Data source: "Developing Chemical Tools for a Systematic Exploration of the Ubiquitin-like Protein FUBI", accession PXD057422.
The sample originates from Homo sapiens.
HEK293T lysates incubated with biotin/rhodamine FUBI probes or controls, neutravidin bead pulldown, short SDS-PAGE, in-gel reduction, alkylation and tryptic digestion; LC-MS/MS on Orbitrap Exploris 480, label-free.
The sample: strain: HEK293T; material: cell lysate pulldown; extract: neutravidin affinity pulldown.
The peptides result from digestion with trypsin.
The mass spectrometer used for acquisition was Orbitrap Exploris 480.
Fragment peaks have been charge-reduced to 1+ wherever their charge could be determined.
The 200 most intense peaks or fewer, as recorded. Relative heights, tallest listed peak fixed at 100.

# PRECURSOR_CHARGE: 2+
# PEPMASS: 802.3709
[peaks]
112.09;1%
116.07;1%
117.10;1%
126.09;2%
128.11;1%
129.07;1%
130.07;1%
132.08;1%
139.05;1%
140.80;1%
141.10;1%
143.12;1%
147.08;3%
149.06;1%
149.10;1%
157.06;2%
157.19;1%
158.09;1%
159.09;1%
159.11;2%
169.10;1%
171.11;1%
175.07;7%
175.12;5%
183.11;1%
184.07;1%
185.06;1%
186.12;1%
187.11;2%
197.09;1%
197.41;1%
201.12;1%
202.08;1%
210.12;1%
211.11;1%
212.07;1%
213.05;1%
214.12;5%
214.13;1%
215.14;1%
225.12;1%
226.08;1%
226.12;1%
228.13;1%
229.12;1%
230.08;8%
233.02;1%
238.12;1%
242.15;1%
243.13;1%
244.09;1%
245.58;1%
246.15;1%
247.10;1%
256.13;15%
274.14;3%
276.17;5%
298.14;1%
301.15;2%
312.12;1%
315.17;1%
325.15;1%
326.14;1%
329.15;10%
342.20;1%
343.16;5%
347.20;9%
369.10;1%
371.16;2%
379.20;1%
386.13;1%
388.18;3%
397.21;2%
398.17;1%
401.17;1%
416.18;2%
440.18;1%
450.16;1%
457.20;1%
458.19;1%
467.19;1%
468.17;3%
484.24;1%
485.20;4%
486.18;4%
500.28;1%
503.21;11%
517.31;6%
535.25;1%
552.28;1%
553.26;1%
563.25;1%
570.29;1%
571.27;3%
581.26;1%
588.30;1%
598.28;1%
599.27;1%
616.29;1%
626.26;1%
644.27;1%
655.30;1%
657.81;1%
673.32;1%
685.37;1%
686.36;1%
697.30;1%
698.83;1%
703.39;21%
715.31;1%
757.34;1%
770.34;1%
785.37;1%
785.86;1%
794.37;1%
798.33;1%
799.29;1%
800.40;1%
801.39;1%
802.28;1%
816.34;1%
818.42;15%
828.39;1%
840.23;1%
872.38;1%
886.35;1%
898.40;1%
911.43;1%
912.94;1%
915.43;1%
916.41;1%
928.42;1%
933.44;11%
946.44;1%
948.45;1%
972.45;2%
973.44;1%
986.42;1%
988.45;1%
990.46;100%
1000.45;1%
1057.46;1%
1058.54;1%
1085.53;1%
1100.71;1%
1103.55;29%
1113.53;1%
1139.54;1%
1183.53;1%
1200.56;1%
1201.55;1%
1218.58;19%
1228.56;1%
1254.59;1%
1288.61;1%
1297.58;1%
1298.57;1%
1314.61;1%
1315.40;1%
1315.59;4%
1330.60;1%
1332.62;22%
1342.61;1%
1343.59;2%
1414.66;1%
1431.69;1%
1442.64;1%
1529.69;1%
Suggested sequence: QVDLDGENILCDNR
Est. probability: 90%
Source protein: PCNA-interacting partner (PARPBP, Q9NWS1)
Residues: 512-525
Explained peaks:
  112.09 imm(R-NH3)
  158.09 y1-NH3
  175.12 y1
  210.12 b2-H2O
  211.11 b2-NH3
  228.13 b2
  315.17 a3
  325.15 b3-H2O
  326.14 b3-NH3
  343.16 b3
  553.26 b5-H2O
  571.27 b5
  757.34 b7
  1183.53 b11-NH3
  1200.56 b11
  1297.58 b12-H2O
  1315.59 b12